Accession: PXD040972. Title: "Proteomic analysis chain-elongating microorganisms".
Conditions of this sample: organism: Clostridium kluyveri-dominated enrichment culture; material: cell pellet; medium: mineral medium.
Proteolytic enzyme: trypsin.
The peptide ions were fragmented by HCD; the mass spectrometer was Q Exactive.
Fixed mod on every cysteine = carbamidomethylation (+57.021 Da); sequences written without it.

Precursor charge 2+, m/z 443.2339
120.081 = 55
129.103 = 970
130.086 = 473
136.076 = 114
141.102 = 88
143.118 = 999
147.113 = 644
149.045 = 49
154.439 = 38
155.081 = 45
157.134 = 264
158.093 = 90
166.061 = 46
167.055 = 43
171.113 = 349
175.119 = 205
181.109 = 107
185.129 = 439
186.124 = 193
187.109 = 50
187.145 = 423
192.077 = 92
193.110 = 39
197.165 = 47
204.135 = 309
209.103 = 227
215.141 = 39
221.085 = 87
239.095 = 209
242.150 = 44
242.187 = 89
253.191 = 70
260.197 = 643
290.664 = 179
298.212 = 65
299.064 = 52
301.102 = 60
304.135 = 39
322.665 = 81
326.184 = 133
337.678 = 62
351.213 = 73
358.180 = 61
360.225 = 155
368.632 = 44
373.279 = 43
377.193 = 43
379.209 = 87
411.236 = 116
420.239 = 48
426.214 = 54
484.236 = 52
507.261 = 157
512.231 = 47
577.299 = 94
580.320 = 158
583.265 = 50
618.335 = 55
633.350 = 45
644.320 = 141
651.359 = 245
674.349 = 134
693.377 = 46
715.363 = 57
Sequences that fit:
1. GLAHM[Oxidation]GVGK: 99%
Elemental formula: C37H64N12O11S
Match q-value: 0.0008
Observed mass: 884.453 Da
Stretches of unproven order: G1-L2
Fragment ions:
120.081 = 55 (n/a)
129.103 = 970 (y_1-H2O)
130.086 = 473 (y_1-NH3)
136.076 = 114 (n/a)
141.102 = 88 (n/a)
143.118 = 999 (a_2)
147.113 = 644 (y_1)
149.045 = 49 (n/a)
154.439 = 38 (n/a)
155.081 = 45 (n/a)
157.134 = 264 (n/a)
158.093 = 90 (n/a)
166.061 = 46 (n/a)
167.055 = 43 (n/a)
171.113 = 349 (b_2)
175.119 = 205 (n/a)
181.109 = 107 (n/a)
185.129 = 439 (n/a)
186.124 = 193 (y_2-H2O)
187.109 = 50 (y_2-NH3)
187.145 = 423 (n/a)
192.077 = 92 (n/a)
193.110 = 39 (n/a)
197.165 = 47 (n/a)
204.135 = 309 (y_2)
209.103 = 227 (n/a)
215.141 = 39 (n/a)
221.085 = 87 (n/a)
239.095 = 209 (n/a)
242.150 = 44 (b_3)
242.187 = 89 (n/a)
253.191 = 70 (n/a)
260.197 = 643 (n/a)
290.664 = 179 (y_6-CH4SO 2+)
298.212 = 65 (n/a)
299.064 = 52 (n/a)
301.102 = 60 (n/a)
304.135 = 39 (int M[Oxidation]GV)
322.665 = 81 (y_6 2+)
326.184 = 133 (y_7-CH4SO 2+)
337.678 = 62 (n/a)
351.213 = 73 (a_4)
358.180 = 61 (y_7 2+)
360.225 = 155 (y_4)
368.632 = 44 (n/a)
373.279 = 43 (n/a)
377.193 = 43 (n/a)
379.209 = 87 (b_4)
411.236 = 116 (parent-CH4SO 2+)
420.239 = 48 (n/a)
426.214 = 54 (n/a)
484.236 = 52 (n/a)
507.261 = 157 (y_5)
512.231 = 47 (n/a)
577.299 = 94 (n/a)
580.320 = 158 (y_6-CH4SO)
583.265 = 50 (b_6)
618.335 = 55 (b_7-CH4SO)
633.350 = 45 (n/a)
644.320 = 141 (y_6)
651.359 = 245 (y_7-CH4SO)
674.349 = 134 (n/a)
693.377 = 46 (n/a)
715.363 = 57 (y_7)